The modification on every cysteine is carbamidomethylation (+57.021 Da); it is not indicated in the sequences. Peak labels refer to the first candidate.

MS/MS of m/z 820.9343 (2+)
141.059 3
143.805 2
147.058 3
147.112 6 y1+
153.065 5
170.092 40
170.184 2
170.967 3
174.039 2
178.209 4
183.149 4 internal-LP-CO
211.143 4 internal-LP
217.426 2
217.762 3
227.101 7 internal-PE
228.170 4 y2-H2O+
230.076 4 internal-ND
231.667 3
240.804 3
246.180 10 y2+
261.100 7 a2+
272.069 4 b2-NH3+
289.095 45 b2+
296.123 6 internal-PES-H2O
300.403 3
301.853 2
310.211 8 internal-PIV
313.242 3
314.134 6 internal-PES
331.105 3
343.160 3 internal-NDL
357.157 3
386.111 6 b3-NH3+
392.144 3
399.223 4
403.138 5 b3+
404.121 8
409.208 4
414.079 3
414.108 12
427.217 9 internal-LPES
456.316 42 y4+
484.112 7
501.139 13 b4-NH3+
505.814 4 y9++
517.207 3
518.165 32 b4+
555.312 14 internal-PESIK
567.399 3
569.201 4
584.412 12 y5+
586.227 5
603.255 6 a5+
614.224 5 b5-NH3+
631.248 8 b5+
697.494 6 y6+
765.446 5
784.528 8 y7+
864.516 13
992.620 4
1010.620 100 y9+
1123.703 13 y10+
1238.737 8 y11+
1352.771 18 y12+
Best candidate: (carb)-NMNDLPESIKPIVK
Certainty: 0.40
Lower-ranked matches: none

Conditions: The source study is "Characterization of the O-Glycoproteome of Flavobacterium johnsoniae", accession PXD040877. Material from Flavobacterium johnsoniae UW101 was analysed. Enzyme used for proteolysis: trypsin. Data acquired on Orbitrap Fusion Lumos.